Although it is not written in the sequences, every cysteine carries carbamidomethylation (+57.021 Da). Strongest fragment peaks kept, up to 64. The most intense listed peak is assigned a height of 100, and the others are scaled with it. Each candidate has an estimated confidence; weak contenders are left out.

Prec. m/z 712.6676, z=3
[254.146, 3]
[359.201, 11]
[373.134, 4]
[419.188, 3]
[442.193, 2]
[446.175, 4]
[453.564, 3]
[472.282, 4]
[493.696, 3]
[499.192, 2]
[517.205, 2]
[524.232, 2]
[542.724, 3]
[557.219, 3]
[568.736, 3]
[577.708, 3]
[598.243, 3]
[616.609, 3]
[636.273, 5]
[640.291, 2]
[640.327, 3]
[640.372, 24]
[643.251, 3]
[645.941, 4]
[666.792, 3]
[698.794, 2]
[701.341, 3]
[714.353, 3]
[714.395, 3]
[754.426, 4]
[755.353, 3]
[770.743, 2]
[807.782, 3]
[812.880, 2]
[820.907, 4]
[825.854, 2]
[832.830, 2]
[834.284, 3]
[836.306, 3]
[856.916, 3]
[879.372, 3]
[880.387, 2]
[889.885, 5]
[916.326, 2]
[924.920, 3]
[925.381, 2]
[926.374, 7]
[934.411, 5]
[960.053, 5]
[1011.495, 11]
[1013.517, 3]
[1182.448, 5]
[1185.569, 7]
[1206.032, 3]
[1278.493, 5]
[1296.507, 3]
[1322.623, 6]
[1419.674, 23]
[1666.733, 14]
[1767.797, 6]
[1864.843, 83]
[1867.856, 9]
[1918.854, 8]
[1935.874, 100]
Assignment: TVAPTSCPHSSPCNPALPSR
Conf.: near certain, 99%
Other possibilities: n/a
PTMs: only the fixed ones
Elemental formula: C88H142N28O30S2
Monoisotopic mass: 2134.9888 Da
Precursor error: -3.7 ppm
Intensity explained: 66%
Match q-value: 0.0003
Neutral mass: 2134.981 Da
Labelled peaks: 359.201 is y3; 472.282 is y4; 640.372 is y6; 754.426 is y7; 1011.495 is y9; 1185.569 is y11; 1322.623 is y12; 1419.674 is y13; 1666.733 is y15; 1767.797 is y16; 1864.843 is y17; 1935.874 is y18; 701.341 is y13-H2O^2; 1918.854 is y18-NH3; 254.146 is b3-H2O; 880.387 is b17-H2O^2

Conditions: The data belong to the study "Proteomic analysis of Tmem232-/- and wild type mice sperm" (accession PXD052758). This one is from Mus musculus. Recorded for this sample: material: sperm from caudal epididymis; time: 8 weeks old; multiplexed genotypes: Tmem232 knockout and wild type. The proteins underwent trypsin digestion. The mass spectrometer used for acquisition was timsTOF Pro. Multiply charged fragments may be listed at their singly charged m/z, since the data were charge-deconvoluted.